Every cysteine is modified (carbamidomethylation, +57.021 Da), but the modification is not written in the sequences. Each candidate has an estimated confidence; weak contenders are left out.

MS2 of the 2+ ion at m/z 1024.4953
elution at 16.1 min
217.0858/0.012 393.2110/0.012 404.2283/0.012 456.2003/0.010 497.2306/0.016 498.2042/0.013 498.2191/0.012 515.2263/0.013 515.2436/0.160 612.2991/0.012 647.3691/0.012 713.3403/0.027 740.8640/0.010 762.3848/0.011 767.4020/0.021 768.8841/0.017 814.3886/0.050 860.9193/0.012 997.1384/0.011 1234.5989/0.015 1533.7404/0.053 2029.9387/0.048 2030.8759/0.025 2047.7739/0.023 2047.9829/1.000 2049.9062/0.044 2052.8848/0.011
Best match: SELGQPTTPEM[+15.9949]VDAALSTGK
Confidence in the match: 90%
PTMs: oxidation on M11
Elemental formula: C85H142N22O34S
Monoisotopic mass: 2046.9780 Da
Mass error: -0.9 ppm
Explained intensity: 83%
Bonds covered: 7 of 19
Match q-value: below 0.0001
Precursor neutral mass: 2046.976 Da
Peaks accounted for:
217.0858/0.012[b2] 393.2110/0.012[n/a] 404.2283/0.012[n/a] 456.2003/0.010[n/a] 497.2306/0.016[b5-H2O] 498.2042/0.013[n/a] 498.2191/0.012[b5-NH3] 515.2263/0.013[n/a] 515.2436/0.160[b5] 612.2991/0.012[b6] 647.3691/0.012[y7] 713.3403/0.027[b7] 740.8640/0.010[n/a] 762.3848/0.011[y8] 767.4020/0.021[n/a] 768.8841/0.017[n/a] 814.3886/0.050[b8] 860.9193/0.012[n/a] 997.1384/0.011[n/a] 1234.5989/0.015[y12] 1533.7404/0.053[y15] 2029.9387/0.048[n/a] 2030.8759/0.025[n/a] 2047.7739/0.023[n/a] 2047.9829/1.000[prec] 2049.9062/0.044[n/a] 2052.8848/0.011[n/a]

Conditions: Species: Akkermansia muciniphila ATCC BAA-835. Sample details: strain: ATCC BAA-835; treatment: monoculture; medium: BHI base medium; material: cell pellet; time: 24 h. Protease: trypsin. The mass spectrometer used for acquisition was timsTOF Pro.